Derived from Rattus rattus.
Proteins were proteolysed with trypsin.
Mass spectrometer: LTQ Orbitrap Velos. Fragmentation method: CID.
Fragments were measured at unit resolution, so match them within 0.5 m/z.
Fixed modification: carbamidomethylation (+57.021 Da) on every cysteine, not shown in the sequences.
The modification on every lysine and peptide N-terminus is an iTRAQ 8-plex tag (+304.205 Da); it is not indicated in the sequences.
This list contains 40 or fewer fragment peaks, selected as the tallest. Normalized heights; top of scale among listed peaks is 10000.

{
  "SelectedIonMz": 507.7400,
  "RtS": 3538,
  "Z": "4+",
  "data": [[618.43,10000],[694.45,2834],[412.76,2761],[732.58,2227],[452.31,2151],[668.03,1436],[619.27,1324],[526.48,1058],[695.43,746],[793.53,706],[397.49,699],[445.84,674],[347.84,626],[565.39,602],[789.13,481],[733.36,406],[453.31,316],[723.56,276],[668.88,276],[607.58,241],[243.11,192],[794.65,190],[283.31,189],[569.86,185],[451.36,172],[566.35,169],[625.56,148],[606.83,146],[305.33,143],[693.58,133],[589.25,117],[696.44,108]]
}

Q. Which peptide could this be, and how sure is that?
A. FIEVPCSEDYDGHR - near certain

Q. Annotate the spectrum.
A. 412.76 y10 3+ | 452.31 b1 | 453.31 b1 isotope | 526.48 y13 3+ | 565.39 b2 | 566.35 b2 isotope | 618.43 y10 2+ | 668.03 y11 2+ | 694.45 b3 | 695.43 b3 isotope | 723.56 y12-H2O 2+ | 732.58 y12 2+ | 789.13 y13 2+ | 793.53 b4 | 794.65 b4 isotope

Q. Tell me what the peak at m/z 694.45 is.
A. At m/z 694.45: b3, corresponding to the first 3 residues (FIE), charge 1+.

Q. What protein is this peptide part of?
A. 2-oxoglutarate and iron-dependent oxygenase domain-containing protein 3 (Ogfod3, Q5M843, Rattus norvegicus), residues 81 to 94.

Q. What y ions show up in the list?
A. y10, y11, y12 and y13.